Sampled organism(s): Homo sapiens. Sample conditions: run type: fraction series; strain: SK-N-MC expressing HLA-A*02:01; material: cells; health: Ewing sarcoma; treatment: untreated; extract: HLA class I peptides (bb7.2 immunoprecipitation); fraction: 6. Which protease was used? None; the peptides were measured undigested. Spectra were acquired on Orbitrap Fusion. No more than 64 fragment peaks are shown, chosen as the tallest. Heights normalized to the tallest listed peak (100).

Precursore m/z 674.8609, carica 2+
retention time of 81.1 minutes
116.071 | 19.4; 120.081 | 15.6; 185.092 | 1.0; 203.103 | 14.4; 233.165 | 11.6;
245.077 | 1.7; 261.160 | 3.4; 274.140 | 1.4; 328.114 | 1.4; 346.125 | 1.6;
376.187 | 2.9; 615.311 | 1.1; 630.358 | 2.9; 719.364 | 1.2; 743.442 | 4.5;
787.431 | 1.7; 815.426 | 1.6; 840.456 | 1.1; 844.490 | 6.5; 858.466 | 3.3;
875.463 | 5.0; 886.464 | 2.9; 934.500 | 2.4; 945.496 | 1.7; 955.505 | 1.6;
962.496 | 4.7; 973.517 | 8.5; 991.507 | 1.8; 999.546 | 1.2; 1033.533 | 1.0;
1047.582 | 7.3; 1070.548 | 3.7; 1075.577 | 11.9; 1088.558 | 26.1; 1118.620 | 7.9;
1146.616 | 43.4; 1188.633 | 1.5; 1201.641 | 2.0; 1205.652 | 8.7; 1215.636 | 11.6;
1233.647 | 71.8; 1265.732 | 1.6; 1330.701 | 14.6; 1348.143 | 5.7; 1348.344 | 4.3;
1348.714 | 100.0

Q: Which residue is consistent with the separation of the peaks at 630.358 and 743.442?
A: A residue mass of 113.084, that of leucine or isoleucine (L/I), matches the observed gap of 113.084.

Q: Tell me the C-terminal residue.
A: It is proline (P).

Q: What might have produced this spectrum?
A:
* FLDETLRSLASP, 99%

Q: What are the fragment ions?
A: prec at 1348.714, b11 at 1233.647, b10 at 1146.616, y10 at 1088.558, y1 at 116.071, imm(F) at 120.081, y2 at 203.103, b9 at 1075.577, a2 at 233.165, b11-18 at 1215.636, a11 at 1205.652, a10 at 1118.620, a9 at 1047.582, y8 at 844.490, b7 at 875.463, b8 at 962.496, y7 at 743.442, y10-18 at 1070.548, b2 at 261.160, y6 at 630.358, b3 at 376.187, a8 at 934.500, y11 at 1201.641, internal DE at 245.077, internal DET at 346.125, y3 at 274.140, internal DET-18 at 328.114, b6 at 719.364, y2-18 at 185.092

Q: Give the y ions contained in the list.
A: y1, y2, y3, y6, y7, y8, y10 and y11.

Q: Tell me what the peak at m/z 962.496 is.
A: The peak at m/z 962.496 is the ion b8, which here means the first 8 residues (FLDETLRS), charge 1+.

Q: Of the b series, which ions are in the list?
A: b2, b3, b6, b7, b8, b9, b10 and b11.